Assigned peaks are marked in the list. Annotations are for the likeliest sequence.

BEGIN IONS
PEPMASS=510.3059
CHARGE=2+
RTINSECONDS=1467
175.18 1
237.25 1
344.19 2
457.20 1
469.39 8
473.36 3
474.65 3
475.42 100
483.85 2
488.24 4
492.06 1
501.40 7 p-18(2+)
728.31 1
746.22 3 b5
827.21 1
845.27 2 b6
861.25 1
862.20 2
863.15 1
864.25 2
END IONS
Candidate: [+229.1629]-NLTSTVR (confidence 0.90)
Modifications: a TMT 6/10/11-plex tag on the N-terminus
Calculated monoisotopic mass: 1018.5974 Da
Precursor mass error: -0.1 ppm
Intensity explained: 8%

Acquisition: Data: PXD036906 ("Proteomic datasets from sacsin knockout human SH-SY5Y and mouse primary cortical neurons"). The sample under study is from Mus musculus. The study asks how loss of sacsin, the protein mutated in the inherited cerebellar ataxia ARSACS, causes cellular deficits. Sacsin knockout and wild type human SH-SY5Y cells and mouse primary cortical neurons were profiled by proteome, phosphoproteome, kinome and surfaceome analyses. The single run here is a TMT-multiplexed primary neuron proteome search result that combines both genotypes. Digestion enzyme: trypsin. Fragmentation technique: CID. Fragments were measured at unit resolution, so match them within 0.5 m/z.